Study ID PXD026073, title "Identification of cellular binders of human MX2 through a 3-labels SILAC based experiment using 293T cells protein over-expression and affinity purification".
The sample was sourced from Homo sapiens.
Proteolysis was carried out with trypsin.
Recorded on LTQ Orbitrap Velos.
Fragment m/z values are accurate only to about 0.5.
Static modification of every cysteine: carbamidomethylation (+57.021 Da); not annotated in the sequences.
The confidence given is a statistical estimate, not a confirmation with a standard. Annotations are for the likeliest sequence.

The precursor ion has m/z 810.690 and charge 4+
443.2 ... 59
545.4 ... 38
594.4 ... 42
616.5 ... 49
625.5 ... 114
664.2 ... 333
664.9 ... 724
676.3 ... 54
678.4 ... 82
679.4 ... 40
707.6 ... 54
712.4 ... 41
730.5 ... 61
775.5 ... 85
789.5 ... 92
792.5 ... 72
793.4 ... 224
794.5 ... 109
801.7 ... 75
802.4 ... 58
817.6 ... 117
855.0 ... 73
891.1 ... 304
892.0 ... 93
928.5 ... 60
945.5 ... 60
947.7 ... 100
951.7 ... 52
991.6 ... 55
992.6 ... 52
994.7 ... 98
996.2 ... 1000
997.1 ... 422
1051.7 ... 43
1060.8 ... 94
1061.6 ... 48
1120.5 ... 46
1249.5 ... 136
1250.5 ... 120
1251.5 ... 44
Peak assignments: y6 = 676.3, y7 = 775.5, y15++ = 817.6, y15+++ = 545.4, y16++ = 891.1, y16+++ = 594.4, y17++ = 947.7, y18++ = 996.2, y18+++ = 664.2, y19++ = 1060.8, y19+++ = 707.6, y23+++ = 855.0, b6 = 678.4, b9 = 991.6, b10 = 1120.5, b11 = 1249.5, b11++ = 625.5, b13++ = 730.5, y9-NH3 = 928.5, y19-H2O++ = 1051.7, b7-H2O = 789.5, b6 iso1 = 679.4, b11 iso1 = 1250.5
ID: K(+8.01)LDVTIEPSEEPLFPADELYGIVGANLK(+8.01)R(+10.01)
Estimated probability: 90%
Monoisotopic mass: 3238.7336 Da
Bonds covered: 9 of 28
From protein: Methylcrotonoyl-CoA carboxylase beta chain, mitochondrial (MCCC2, Q9HCC0)
Species: Homo sapiens
Observed mass: 3238.731 Da
Residues whose order the peaks leave open: K1-I6, E7-S9, P15-I22, G24-R29